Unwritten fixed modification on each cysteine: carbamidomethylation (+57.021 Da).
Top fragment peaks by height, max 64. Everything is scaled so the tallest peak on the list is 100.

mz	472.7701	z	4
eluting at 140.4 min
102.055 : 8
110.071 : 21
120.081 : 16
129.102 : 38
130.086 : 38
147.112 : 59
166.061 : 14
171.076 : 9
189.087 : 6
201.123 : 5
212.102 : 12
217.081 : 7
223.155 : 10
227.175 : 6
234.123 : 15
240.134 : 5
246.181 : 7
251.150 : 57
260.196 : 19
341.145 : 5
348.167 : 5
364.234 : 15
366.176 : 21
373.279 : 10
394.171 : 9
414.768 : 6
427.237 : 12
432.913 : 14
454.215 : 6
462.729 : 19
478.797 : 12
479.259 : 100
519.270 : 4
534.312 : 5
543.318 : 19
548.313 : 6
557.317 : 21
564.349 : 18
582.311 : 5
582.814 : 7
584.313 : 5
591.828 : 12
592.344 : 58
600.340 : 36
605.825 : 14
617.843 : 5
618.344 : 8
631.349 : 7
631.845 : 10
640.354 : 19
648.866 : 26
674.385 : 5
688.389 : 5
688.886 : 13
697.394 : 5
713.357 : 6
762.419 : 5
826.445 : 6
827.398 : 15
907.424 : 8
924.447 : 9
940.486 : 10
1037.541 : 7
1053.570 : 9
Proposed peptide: IHIDLPNEQARLDILK, probability 99%
Modified residues: none; Elemental formula: C84H142N24O25; Error: -3.4 ppm; Explained intensity: 67%; Cleavages seen: 11 of 15; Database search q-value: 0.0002; Protein: 26S proteasome regulatory subunit 10B (PSMC6, P62333); Position in protein: 299-314; Taxon: Homo sapiens; Observed mass: 1887.051 Da
Fragment ions: 102.055: imm. E | 110.071: imm. H | 129.102: y1-H2O | 130.086: y1-NH3 | 147.112: y1 | 212.102: int PN | 223.155: a2 | 227.175: int IL | 240.134: b4²⁺ | 251.150: b2 | 260.196: y2 | 341.145: int PNE | 364.234: b3 | 366.176: int HID | 373.279: y3 | 414.768: y7²⁺ | 432.913: y11³⁺ | 478.797: y8²⁺ | 479.259: b4 | 534.312: y9-H2O²⁺ | 543.318: y9²⁺ | 564.349: a5 | 591.828: y10-NH3²⁺ | 592.344: b5 | 600.340: y10²⁺ | 640.354: y11-NH3²⁺ | 648.866: y11²⁺

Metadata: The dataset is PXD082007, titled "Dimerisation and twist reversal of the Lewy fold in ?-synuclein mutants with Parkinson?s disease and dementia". Origin (species): Homo sapiens. The sample: material: brain; extract: sarkosyl-insoluble fraction; method: label-free LC-MS/MS, Q Exactive Plus. The proteins were cleaved with trypsin. The method of fragmentation was HCD.